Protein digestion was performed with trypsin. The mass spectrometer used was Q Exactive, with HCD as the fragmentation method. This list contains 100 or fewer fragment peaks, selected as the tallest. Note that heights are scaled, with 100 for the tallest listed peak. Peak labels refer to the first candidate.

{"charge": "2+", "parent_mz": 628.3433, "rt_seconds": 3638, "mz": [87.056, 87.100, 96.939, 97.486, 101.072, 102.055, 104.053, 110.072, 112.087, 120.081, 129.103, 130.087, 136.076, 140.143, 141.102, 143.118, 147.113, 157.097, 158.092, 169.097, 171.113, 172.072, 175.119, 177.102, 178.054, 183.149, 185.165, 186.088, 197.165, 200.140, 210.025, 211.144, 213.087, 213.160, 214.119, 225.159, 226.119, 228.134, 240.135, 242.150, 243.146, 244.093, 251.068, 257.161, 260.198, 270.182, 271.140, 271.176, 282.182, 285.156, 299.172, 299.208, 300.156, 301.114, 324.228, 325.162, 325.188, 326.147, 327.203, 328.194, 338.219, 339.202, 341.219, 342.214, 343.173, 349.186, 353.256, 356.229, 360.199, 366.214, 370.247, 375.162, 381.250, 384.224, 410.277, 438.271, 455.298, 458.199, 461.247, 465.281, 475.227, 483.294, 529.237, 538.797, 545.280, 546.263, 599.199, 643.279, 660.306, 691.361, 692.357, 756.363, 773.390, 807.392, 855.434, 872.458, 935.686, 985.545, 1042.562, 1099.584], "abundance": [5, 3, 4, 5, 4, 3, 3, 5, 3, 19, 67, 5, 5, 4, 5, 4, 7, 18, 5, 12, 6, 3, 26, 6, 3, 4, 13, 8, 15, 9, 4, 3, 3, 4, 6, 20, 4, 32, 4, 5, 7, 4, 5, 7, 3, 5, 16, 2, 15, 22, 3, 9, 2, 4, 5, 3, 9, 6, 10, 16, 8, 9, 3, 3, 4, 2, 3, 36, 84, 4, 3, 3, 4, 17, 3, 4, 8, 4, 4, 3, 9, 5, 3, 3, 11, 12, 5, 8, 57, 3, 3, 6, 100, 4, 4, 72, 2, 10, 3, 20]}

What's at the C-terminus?
Arginine, R.

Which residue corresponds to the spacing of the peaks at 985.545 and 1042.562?
The gap is 57.017, which matches glycine (G), residue mass 57.021.

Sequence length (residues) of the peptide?
The peptide has 13 residues.

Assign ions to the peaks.
87.056 (imm N) | 101.072 (imm Q) | 112.087 (imm R-NH3) | 129.103 (a2) | 143.118 (int(GL-CO)) | 157.097 (b2) | 158.092 (y1-NH3) | 171.113 (int(GL)) | 175.119 (y1) | 185.165 (int(LV-CO)) | 186.088 (int(NA)) | 200.140 (int(IN-CO)) | 213.160 (int(LV)) | 214.119 (b3) | 228.134 (int(IN)) | 243.146 (a4) | 244.093 (int(ADG)) | 270.182 (int(GLV)) | 271.140 (b4) | 299.172 (int(INA)) | 301.114 (int(NAD)) | 327.203 (int(VIN)) | 343.173 (y3-NH3) | 356.229 (a5) | 360.199 (y3) | 366.214 (b5-H2O) | 384.224 (b5) | 455.298 (a6) | 458.199 (y4-NH3) | 465.281 (b6-H2O) | 475.227 (y4) | 483.294 (b6) | 529.237 (y5-NH3) | 546.263 (y5) | 643.279 (y6-NH3) | 660.306 (y6) | 756.363 (y7-NH3) | 773.390 (y7) | 855.434 (y8-NH3) | 872.458 (y8) | 985.545 (y9) | 1042.562 (y10) | 1099.584 (y11)

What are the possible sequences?
GVGGLVINADGQR (99%)

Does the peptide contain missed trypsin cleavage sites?
It has none.

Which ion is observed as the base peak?
Assignment for m/z 773.390: y7, i.e. the last 7 residues (INADGQR), charge 1+.

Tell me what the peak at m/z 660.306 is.
The ion observed at m/z 660.306 is y6. It represents the last 6 residues (NADGQR), charge 1+.